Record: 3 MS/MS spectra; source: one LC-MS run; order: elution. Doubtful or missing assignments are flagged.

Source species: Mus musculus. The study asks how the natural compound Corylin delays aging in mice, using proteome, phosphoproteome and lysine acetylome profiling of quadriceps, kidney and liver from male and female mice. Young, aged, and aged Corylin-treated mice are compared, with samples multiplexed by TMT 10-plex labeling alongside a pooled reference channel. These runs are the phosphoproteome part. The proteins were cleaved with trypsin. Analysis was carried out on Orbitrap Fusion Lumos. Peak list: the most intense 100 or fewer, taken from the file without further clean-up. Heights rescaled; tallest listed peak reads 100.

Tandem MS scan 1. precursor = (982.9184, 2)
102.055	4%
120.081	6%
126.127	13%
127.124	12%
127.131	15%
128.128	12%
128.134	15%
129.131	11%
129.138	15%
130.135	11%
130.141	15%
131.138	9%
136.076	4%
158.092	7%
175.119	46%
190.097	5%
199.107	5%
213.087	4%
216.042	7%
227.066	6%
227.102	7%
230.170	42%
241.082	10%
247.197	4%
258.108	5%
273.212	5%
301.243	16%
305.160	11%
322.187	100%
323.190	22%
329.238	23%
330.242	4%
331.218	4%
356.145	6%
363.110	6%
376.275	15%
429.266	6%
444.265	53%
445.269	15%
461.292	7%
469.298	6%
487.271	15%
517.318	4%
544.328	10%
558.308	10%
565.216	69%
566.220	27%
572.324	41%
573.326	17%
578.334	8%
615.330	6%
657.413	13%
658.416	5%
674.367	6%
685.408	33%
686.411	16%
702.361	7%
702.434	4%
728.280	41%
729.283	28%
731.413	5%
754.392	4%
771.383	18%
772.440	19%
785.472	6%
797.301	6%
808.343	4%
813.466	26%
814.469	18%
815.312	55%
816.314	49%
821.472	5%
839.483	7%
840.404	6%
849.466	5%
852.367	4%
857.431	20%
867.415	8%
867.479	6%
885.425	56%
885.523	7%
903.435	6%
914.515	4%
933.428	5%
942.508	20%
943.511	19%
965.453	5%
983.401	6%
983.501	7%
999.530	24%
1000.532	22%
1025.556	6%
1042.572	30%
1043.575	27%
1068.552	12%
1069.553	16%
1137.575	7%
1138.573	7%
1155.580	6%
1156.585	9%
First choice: (tmt)-VDQLQEGC(mmts)SYY(ph)FR picked at isotope +2 (fair); or (tmt)-VDQLQEGC(mmts)S(ph)YYFR picked at isotope +2 (speculative)
The site of the modification is ambiguous.
Peaks accounted for, assuming the first: 102.055 = E immonium, 120.081 = F immonium, 126.127 = reporter, 127.124 = reporter, 127.131 = reporter, 128.128 = reporter, 128.134 = reporter, 129.131 = reporter, 129.138 = reporter, 130.135 = reporter, 130.141 = reporter, 131.138 = reporter, 136.076 = Y immonium, 158.092 = y1-17, 175.119 = y1, 216.042 = Y(ph) immonium, 230.170 = intact tag, 258.108 = int QE, 301.243 = a1, 305.160 = y2-17, 322.187 = y2, 323.190 = y2 isotope, 329.238 = b1, 330.242 = b1 isotope, 444.265 = b2, 445.269 = b2 isotope, 544.328 = a3, 565.216 = y3, 566.220 = y3 isotope, 572.324 = b3, 573.326 = b3 isotope, 657.413 = a4, 658.416 = a4 isotope, 685.408 = b4, 686.411 = b4 isotope, 728.280 = y4, 729.283 = y4 isotope, 785.472 = a5, 797.301 = y5-18, 813.466 = b5, 814.469 = b5 isotope, 815.312 = y5, 816.314 = y5 isotope, 914.515 = a6, 942.508 = b6, 943.511 = b6 isotope, 999.530 = b7, 1000.532 = b7 isotope

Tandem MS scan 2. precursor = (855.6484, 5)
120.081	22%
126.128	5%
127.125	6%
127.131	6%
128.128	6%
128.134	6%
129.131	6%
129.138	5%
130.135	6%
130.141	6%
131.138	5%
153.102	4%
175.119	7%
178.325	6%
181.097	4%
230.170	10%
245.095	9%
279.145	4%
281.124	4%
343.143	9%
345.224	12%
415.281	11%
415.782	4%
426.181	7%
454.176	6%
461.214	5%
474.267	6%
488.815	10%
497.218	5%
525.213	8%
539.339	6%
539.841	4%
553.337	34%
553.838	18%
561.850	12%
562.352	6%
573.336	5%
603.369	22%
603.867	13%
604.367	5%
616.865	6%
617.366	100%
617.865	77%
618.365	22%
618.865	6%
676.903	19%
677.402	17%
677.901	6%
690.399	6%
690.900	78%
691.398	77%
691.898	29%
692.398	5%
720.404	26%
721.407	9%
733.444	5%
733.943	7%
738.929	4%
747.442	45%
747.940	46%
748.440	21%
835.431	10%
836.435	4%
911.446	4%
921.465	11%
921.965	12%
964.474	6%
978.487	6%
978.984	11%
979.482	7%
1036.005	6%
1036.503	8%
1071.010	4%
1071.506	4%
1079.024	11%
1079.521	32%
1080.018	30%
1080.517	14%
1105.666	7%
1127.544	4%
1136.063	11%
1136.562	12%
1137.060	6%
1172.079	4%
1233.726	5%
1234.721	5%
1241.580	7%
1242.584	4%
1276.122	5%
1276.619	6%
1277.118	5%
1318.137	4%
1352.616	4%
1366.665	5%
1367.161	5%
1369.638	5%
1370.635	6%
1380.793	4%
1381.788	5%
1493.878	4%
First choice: (tmt)-K(tmt)EIFELM(ox)QT(ph)DLEMVTEDLAQK(tmt)VNRPY(ph)LR picked at isotope +1 (speculative); or (tmt)-K(tmt)EIFELMQT(ph)DLEM(ox)VT(ph)EDLAQK(tmt)VNRPYLR picked at isotope +1 (speculative); or (tmt)-K(tmt)EIFELM(ox)QTDLEMVT(ph)EDLAQK(tmt)VNRPY(ph)LR picked at isotope +1 (speculative)
The site of the modification is ambiguous.
Peaks accounted for, assuming the first: 120.081 = F immonium, 126.128 = reporter, 127.125 = reporter, 127.131 = reporter, 128.128 = reporter, 128.134 = reporter, 129.131 = reporter, 129.138 = reporter, 130.135 = reporter, 130.141 = reporter, 131.138 = reporter, 175.119 = y1, 230.170 = intact tag, 415.281 = b3^2, 415.782 = b3^2 isotope, 488.815 = b4^2, 553.337 = b5^2, 553.838 = b5^2 isotope, 1105.666 = b5

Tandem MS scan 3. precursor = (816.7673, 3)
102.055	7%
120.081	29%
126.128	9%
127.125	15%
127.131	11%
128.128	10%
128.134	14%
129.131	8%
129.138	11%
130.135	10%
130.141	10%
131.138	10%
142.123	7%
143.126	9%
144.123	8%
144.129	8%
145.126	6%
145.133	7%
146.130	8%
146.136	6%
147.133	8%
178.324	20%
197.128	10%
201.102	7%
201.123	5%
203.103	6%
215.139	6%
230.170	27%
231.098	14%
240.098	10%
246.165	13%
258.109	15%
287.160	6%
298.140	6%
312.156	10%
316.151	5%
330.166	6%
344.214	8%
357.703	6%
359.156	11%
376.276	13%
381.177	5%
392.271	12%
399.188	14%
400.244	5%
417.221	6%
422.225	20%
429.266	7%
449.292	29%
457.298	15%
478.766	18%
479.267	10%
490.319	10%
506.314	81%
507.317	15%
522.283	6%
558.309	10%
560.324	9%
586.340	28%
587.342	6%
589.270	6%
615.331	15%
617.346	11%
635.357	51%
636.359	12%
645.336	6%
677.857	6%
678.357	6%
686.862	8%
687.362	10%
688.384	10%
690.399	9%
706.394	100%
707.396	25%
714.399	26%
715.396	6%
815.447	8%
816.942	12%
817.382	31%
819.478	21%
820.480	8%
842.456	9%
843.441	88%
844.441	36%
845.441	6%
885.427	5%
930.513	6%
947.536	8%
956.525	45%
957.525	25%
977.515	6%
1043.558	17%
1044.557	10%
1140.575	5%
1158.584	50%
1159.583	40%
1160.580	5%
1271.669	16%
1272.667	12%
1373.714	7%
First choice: (tmt)-NLQEEISDLTEQLSEGGK(tmt) (fair)
Peaks accounted for: 102.055 = E immonium, 126.128 = reporter, 127.125 = reporter, 127.131 = reporter, 128.128 = reporter, 128.134 = reporter, 129.131 = reporter, 129.138 = reporter, 130.135 = reporter, 130.141 = reporter, 131.138 = reporter, 230.170 = intact tag, 298.140 = int ISD-18, 312.156 = int EIS-18, 316.151 = int ISD, 330.166 = int EIS, 344.214 = b1, 359.156 = int TEQ, 376.276 = y1, 457.298 = b2, 490.319 = y3, 688.384 = y5-18, 706.394 = y5, 707.396 = y5 isotope, 714.399 = b4, 715.396 = b4 isotope, 815.447 = a5, 819.478 = y6, 820.480 = y6 isotope, 843.441 = b5, 844.441 = b5 isotope, 845.441 = b5 2nd isotope, 930.513 = y7-17, 947.536 = y7, 956.525 = b6, 957.525 = b6 isotope, 1043.558 = b7, 1044.557 = b7 isotope, 1140.575 = b8-18, 1158.584 = b8, 1159.583 = b8 isotope, 1160.580 = b8 2nd isotope, 1271.669 = b9, 1272.667 = b9 isotope